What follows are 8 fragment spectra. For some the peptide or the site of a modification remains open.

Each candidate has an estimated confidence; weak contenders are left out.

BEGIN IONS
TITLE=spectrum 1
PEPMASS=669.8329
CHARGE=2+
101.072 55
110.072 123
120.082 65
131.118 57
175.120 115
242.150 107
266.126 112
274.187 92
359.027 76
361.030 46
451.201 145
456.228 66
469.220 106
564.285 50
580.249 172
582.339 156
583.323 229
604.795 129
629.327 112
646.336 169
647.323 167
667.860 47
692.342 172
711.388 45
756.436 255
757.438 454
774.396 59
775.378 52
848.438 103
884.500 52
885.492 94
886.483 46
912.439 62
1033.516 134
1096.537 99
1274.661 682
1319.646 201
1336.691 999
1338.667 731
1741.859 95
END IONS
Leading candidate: LQGQHQPM[Oxidation]Q[Deamidated]VR (moderate) / LQGQHQ[Deamidated]PM[Oxidation]QVR (very low)
The peaks do not settle the modification site.
Identified fragments (best match):
immonium Q: 101.072
immonium H: 110.072
y1: 175.120
b2: 242.150
y2: 274.187
b5: 564.285
y5-CH4SO: 583.323
y5: 647.323
b6: 692.342
y6: 775.378
y7-CH4SO: 848.438
y7: 912.439
y9-CH4SO: 1033.516
precursor: 1338.667

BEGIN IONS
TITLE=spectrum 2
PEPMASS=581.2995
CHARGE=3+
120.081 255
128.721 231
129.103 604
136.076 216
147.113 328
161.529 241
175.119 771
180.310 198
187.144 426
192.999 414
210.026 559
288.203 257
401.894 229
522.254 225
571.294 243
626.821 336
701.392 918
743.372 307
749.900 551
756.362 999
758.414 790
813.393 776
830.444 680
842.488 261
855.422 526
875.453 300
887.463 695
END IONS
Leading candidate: NEGRDLAVEGNE[Carbamidomethyl]IIR (moderate) / NEGRDLAVE[Carbamidomethyl]GNEIIR (very low)
The peaks do not settle the modification site.
Identified fragments (best match):
y1: 175.119
y2: 288.203
y5: 701.392
y13 2+: 749.900
b7: 756.362
y6: 758.414
y7: 887.463

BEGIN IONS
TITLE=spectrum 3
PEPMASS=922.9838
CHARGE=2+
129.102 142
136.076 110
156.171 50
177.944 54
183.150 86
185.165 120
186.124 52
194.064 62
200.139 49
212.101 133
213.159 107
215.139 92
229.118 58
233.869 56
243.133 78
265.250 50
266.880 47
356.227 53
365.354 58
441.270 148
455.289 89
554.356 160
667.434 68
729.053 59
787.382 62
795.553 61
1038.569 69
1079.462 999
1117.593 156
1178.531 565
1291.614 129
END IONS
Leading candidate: IVVELIVPVAC[Carbamidomethyl]EQGM[Dioxidation]R (very low)
Identified fragments:
a2: 185.165
b2: 213.159
int. EL-CO: 215.139
int. VE: 229.118
int. EL: 243.133
b4: 441.270
int. VELI: 455.289
b5: 554.356
b6: 667.434
y9: 1079.462
y10: 1178.531
y11: 1291.614

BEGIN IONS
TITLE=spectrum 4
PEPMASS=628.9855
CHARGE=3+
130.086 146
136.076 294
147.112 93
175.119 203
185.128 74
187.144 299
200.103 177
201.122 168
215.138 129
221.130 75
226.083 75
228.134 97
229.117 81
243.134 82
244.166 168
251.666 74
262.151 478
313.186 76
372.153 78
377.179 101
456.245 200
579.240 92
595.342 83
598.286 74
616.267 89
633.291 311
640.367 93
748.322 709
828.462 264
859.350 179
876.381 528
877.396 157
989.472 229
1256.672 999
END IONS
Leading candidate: IDVQLAQQLQN[Deamidated]QQDSR (high)
Modified residues: deamidation on N11; Bond coverage: 10 of 15; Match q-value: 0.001
Identified fragments:
y1: 175.119
int. LA: 185.128
int. AQ: 200.103
a2: 201.122
int. VQ: 228.134
b2: 229.117
y2: 262.151
int. QLA: 313.186
int. QN[Deamidated]Q: 372.153
y3: 377.179
b4: 456.245
y5-NH3: 616.267
y5: 633.291
b6: 640.367
y6: 748.322
y7-NH3: 859.350
y7: 876.381
y8: 989.472

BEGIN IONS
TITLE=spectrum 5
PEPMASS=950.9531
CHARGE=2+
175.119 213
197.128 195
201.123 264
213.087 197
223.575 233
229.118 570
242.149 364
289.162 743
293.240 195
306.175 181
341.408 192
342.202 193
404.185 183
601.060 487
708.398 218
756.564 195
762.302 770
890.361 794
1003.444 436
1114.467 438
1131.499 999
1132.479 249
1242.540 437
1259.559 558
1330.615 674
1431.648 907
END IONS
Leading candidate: IDLQTAQQLQN[Deamidated]QDDNR (low) / IDLQTAQQLQNQ[Deamidated]DDNR (low)
The peaks do not settle the modification site.
Identified fragments (best match):
y1: 175.119
a2: 201.123
b2: 229.118
int. LQ: 242.149
y2: 289.162
b3: 342.202
y3: 404.185
y6: 762.302
y7: 890.361
y8: 1003.444
y9-NH3: 1114.467
y9: 1131.499
y10-NH3: 1242.540
y10: 1259.559
y12: 1431.648

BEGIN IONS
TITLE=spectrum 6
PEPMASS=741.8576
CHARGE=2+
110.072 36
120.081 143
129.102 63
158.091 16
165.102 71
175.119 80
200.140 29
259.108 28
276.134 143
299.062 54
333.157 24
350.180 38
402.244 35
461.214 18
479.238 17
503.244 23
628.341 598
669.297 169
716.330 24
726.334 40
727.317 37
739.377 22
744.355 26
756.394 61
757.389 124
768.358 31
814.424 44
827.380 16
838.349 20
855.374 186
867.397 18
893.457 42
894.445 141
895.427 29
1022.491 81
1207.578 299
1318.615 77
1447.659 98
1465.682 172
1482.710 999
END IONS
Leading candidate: FQGQQHQ[Deamidated]PEQVR (moderate) / FQGQQ[Deamidated]HQPEQVR (very low)
The peaks do not settle the modification site.
Identified fragments (best match):
immonium H: 110.072
immonium F: 120.081
y1-NH3: 158.091
y1: 175.119
b2-NH3: 259.108
b2: 276.134
b3: 333.157
y3: 402.244
b4: 461.214
y8-NH3 2+: 503.244
y5: 628.341
b6: 726.334
y6-H2O: 739.377
y6: 757.389
a7: 827.380
b7-NH3: 838.349
b7: 855.374
y7: 894.445
y8: 1022.491
y10: 1207.578
y11-NH3: 1318.615
precursor: 1482.710

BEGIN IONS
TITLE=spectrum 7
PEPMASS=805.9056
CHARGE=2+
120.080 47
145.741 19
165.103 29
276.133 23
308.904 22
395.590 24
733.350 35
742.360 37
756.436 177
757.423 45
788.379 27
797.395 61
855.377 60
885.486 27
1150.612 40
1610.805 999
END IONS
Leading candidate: FQGQQHQ[Deamidated]PEQVRK (high)
Modified residues: deamidation on Q7; Bond coverage: 4 of 12; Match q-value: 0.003
Identified fragments:
immonium F: 120.080
b2: 276.133
y6: 756.436
precursor-NH3 2+: 797.395
b7: 855.377
y7: 885.486
y9: 1150.612
precursor: 1610.805

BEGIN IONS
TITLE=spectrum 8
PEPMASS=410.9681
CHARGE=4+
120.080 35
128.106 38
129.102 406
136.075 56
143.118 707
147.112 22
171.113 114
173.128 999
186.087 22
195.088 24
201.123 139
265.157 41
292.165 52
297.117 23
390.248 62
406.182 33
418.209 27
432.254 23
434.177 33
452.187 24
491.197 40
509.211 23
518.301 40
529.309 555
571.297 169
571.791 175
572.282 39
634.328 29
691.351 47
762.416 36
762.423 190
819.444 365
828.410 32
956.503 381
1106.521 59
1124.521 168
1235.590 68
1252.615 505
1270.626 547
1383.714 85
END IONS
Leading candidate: AVSLQ[Deamidated]GQHGPFQSRK (high) / AVSLQGQ[Deamidated]HGPFQSRK (very low)
The peaks do not settle the modification site.
Modified residues: deamidation on Q5; Bond coverage: 10 of 14; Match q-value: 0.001
Identified fragments (best match):
immonium F: 120.080
y1-H2O: 129.102
a2: 143.118
y1: 147.112
b2: 171.113
int. SL-CO: 173.128
int. GQ: 186.087
int. HG: 195.088
int. SL: 201.123
y3: 390.248
int. Q[Deamidated]GQH: 452.187
y4: 518.301
y10 2+: 571.297
y6: 762.423
y7: 819.444
y8: 956.503
b11-NH3: 1106.521
y11-H2O: 1252.615
y11: 1270.626
y12: 1383.714

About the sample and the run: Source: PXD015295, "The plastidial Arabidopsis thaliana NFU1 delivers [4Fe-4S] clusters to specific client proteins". Source organism: Arabidopsis thaliana. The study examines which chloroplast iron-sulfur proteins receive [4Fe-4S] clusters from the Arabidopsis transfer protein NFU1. The proteins were cleaved with trypsin. Instrument: Q Exactive. Charge deconvolution was applied to those fragments whose charge was readable.